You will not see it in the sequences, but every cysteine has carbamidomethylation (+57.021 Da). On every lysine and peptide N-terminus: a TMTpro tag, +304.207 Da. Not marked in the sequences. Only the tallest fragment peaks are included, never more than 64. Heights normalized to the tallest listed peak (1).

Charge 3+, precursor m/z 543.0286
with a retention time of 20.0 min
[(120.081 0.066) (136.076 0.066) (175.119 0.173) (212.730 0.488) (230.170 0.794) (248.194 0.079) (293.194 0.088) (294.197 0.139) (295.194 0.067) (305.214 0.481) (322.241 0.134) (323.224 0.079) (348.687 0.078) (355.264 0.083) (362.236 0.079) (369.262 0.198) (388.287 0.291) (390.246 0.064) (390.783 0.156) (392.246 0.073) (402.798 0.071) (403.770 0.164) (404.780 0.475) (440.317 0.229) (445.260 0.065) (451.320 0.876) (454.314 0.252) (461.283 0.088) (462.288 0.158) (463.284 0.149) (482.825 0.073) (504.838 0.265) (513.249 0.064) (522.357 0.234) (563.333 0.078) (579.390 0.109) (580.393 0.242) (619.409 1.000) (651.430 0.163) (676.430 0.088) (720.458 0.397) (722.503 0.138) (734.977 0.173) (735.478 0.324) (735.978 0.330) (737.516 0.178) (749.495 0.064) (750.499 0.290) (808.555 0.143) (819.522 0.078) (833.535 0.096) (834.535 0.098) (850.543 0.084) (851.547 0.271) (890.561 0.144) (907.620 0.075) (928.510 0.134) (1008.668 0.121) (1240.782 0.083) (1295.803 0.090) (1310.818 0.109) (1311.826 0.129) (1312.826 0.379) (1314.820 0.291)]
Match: KAVTPAK - 0.99
Modified residues: only the fixed ones | Monoisotopic mass: 1626.0650 Da | Explained intensity: 39% | Measured neutral mass: 1626.064 Da | Order not fixed by the main ion series: none
Matched peaks: intact tag (305.214); b1^2 (369.262); b2^2 (404.780); y1 (451.320); b3^2 (454.314); b4^2 (504.838); y2 (522.357); y3 (619.409); y4 (720.458); b1 (737.516); b2 (808.555); y5 (819.522); y6 (890.561); b3 (907.620); b4 (1008.668)

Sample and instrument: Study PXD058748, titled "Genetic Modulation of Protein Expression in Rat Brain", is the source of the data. Sample from Rattus norvegicus. Recorded for this sample: material: whole brain. For digestion, trypsin was used. MS/MS on Orbitrap Fusion, fragmentation by HCD.